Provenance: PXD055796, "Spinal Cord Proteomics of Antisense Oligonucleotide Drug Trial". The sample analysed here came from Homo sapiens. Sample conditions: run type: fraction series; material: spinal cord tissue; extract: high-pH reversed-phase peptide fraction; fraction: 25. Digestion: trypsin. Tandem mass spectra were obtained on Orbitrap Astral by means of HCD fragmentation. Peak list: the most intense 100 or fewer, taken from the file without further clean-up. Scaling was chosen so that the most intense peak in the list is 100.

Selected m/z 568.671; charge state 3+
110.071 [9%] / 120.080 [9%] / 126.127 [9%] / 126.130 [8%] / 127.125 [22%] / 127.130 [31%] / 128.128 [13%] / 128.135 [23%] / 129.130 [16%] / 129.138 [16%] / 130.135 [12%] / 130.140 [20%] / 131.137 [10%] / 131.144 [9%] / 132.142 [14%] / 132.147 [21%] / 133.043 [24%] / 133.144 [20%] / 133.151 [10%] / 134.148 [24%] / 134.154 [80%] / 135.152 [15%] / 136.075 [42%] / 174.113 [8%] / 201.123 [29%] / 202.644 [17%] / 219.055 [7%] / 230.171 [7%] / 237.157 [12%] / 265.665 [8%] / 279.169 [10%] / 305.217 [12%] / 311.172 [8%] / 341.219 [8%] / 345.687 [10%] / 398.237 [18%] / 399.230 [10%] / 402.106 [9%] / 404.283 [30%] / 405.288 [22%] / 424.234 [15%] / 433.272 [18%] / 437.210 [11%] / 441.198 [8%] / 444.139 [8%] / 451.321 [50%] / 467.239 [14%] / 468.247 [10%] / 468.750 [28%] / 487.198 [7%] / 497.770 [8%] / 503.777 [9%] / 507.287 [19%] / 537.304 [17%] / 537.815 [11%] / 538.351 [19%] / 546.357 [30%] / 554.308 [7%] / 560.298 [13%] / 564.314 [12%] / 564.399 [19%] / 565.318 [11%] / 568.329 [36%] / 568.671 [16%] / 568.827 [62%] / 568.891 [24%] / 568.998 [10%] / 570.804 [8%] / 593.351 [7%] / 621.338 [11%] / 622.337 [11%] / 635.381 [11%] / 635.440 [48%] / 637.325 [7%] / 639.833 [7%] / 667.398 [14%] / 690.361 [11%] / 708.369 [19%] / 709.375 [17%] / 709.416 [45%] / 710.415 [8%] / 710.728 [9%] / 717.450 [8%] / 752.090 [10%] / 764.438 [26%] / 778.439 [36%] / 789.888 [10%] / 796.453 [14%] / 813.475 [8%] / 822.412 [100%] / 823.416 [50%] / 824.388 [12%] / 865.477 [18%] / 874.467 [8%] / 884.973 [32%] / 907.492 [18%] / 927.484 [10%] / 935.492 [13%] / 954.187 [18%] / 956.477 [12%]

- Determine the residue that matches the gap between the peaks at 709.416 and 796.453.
  The difference is 87.037, which corresponds to serine (S), residue mass 87.032.

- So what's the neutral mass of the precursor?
  In daltons, 1702.991, from (m/z − 1.00728) × 3.

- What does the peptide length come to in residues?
  A total of 9 residues.

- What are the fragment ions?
  y1	451.321
y2	564.399
y3	635.440
b1	433.272
b2	546.357
b3	709.416
b4	796.453
b5	956.477
b4-H2O	778.439
prec^3+	568.671
imm C(cam)	133.043
imm Y	136.075
reporter ion	126.127
reporter ion	126.130
reporter ion	127.125
reporter ion	127.130
reporter ion	128.128
reporter ion	128.135
reporter ion	129.130
reporter ion	129.138
reporter ion	130.135
reporter ion	130.140
reporter ion	131.137
reporter ion	131.144
reporter ion	132.142
reporter ion	132.147
reporter ion	133.144
reporter ion	133.151
reporter ion	134.148
reporter ion	134.154
reporter ion	135.152
b3 iso1	710.415

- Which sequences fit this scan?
  1. [TMTpro]-QLYSC[Carbamidomethyl]IALK[TMTpro], very high, 99%

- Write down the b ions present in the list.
  b1, b2, b3, b4 and b5.

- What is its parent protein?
  Divergent protein kinase domain 1A (DIPK1A, Q5T7M9), residues 389 to 397.

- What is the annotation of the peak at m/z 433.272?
  That peak, m/z 433.272, is b1: the first residue (Q), charge 1+.

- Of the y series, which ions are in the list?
  y1, y2 and y3.